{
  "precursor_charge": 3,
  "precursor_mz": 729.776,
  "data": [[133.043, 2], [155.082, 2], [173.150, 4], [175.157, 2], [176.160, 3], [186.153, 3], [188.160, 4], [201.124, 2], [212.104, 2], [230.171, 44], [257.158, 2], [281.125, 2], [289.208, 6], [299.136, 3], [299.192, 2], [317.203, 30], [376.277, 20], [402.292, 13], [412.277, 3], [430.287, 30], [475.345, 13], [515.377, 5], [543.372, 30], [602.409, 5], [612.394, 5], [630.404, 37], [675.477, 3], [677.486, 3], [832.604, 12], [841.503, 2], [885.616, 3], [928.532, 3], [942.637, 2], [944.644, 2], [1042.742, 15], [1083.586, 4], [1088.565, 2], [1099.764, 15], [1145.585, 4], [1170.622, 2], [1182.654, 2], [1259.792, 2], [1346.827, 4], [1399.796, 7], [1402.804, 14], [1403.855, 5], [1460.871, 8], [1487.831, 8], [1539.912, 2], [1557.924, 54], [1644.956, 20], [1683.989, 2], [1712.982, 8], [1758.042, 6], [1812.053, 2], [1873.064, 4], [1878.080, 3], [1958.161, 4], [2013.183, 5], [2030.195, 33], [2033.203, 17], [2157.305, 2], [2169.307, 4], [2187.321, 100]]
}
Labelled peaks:
376.28,y1 +K[+229.1629]
475.35,y2 +V
832.60,y3 +K[+229.1629]
1042.74,y5 +PI
1099.76,y6 +G
1259.79,y7 +C[+57.0215]
1346.83,y8 +S
1403.86,y9 +G
1460.87,y10 +G
1557.92,y11 +P
1644.96,y12 +S
1758.04,y13 +L
317.20,b1 +[+229.1629]-S
430.29,b2 +I
543.37,b3 +L
630.40,b4 +S
841.50,b7 +PGG
928.53,b8 +S
1088.57,b9 +C[+57.0215]
1145.59,b10 +G
1712.98,b13 +PIK[+229.1629]
1812.05,b14 +V
1539.91,y11-H2O
412.28,b2-H2O
612.39,b4-H2O
289.21,a1
402.29,a2
515.38,a3
602.41,a4
2187.32,parent
155.08,PG internal
201.12,LS internal
212.10,PGG internal
299.14,SPGG internal
133.04,imm. C(cam)
230.17,cleaved tag
Putative IDs:
1. [+229.1629]-SILSPGGSC[+57.0215]GPIK[+229.1629]VK[+229.1629] [99%]
Chemical formula: C89[13C]12H174N21[15N]3O26S
Bonds covered: 13 of 14
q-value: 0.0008
Source protein: General transcription factor II-I (GTF2I, P78347)
Protein's organism: Homo sapiens

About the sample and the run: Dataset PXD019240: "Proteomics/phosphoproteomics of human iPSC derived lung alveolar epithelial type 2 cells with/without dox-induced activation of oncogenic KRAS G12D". The sample comes from Homo sapiens. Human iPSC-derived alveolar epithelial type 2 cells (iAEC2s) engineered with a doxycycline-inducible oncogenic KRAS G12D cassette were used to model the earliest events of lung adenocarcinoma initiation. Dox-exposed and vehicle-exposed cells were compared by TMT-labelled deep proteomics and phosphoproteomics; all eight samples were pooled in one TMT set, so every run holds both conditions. Conditions of this sample: strain: iPSC line with NKX2-1 GFP and SFTPC tdTomato reporters; material: iPSC-derived alveolar epithelial type 2 cells; genotype: doxycycline-inducible KRAS G12D in AAVS1; extract: whole proteome; tmt mix: doxycycline vs vehicle. The protease here was trypsin. Instrument of acquisition: Q Exactive HF-X. Multiply charged fragments may be listed at their singly charged m/z, since the data were charge-deconvoluted.